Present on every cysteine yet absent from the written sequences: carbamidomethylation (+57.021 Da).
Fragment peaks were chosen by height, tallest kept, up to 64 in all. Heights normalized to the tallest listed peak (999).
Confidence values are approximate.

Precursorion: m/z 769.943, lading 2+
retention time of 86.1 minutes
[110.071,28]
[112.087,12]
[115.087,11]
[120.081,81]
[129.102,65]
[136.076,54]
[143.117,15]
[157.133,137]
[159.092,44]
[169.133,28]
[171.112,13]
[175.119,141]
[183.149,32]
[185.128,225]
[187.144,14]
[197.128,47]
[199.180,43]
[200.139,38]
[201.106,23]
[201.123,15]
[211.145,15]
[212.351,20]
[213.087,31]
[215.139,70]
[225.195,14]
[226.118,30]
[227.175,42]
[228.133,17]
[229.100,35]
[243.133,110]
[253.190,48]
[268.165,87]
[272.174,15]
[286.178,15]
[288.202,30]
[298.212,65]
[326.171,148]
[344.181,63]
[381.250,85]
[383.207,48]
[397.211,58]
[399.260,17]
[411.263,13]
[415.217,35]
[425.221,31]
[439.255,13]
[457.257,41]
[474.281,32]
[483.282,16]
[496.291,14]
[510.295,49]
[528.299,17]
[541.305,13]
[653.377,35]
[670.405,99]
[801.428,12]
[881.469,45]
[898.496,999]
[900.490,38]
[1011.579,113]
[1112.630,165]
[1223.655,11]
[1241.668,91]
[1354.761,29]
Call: no confident match
Precursor neutral mass: 1537.871 Da

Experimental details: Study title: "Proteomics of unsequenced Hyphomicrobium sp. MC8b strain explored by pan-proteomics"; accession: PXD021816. The sample derives from Hyphomicrobium sp. MC8b. Sample conditions: strain: MC8b; material: cells; medium: mineral minimal medium; time: exponential phase; genome: PRJEB40967. Cleavage enzyme: trypsin. Measurements were performed with Q Exactive HF as the instrument.